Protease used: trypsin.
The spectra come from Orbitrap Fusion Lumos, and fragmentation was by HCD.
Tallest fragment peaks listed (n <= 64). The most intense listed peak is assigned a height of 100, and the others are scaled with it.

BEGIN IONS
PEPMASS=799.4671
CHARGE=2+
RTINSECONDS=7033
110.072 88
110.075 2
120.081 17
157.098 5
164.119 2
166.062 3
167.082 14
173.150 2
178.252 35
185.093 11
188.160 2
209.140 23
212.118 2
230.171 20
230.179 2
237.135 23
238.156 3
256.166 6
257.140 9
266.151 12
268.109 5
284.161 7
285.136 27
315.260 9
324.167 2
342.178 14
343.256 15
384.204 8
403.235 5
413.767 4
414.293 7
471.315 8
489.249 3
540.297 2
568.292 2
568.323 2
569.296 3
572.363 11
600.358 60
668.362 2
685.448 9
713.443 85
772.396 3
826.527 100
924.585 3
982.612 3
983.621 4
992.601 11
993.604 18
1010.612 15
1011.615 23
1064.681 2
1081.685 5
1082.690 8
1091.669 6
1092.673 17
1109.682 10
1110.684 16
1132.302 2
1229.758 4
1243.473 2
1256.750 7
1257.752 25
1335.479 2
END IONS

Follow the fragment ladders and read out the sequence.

The neutral mass is 1596.920 Da for the 2+ precursor at m/z 799.4671.

y series, read from the C-terminus, beginning at water plus a proton (19.018):
y? 342.178: +323.160 = a stretch of undetermined residues
y? 489.249: +147.071 = F
y? 772.396: +283.147 = maybe P + W; order not shown
Gap between the last y ion and the whole peptide (MH+): 825.53 = a stretch of undetermined residues

b ions read from the N-terminal end; the starting point is a proton (1.007):
b1 343.256: +342.249 = L/I with the terminal +229.16
b2 414.293: +71.037 = A
b3 471.315: +57.022 = G
b4 600.358: +129.043 = E
b5 713.443: +113.085 = L/I
b6 826.527: +113.084 = L/I
b8 1010.612: +184.085 = maybe P + S; order not shown
b9 1109.682: +99.070 = V
b10 1256.750: +147.068 = F
Taking water and the last b ion from MH+ leaves 323.17 = a stretch of undetermined residues

These singly charged ions give only part of the sequence: (+229.16)-LAGELL[184.085]VF[323.160]. L stands for leucine or isoleucine, which have the same mass.

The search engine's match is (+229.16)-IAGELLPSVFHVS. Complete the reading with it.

184.085 Da is PS, whose residues add up to 184.085.
323.160 Da is HVS, whose residues add up to 323.159.
The peptide's calculated mass is 1596.908 Da.

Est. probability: 0.99
What each peak is: 110.072 immonium H, 120.081 immonium F, 157.098 int(PS-CO), 167.082 int(PS-H2O), 185.093 int(PS), 209.140 int(HV-CO), 230.171 tag ion, 237.135 int(HV), 257.140 int(FH-CO), 266.151 int(PSV-H2O), 284.161 int(PSV), 285.136 int(FH), 315.260 a1, 324.167 y3-H2O, 342.178 y3, 343.256 b1, 384.204 int(VFH), 414.293 b2, 471.315 b3, 489.249 y4, 568.292 int(PSVFH), 572.363 a4, 600.358 b4, 685.448 a5, 713.443 b5, 772.396 y7, 826.527 b6, 982.612 a8, 992.601 b8-H2O, 1010.612 b8, 1081.685 a9, 1091.669 b9-H2O, 1109.682 b9, 1256.750 b10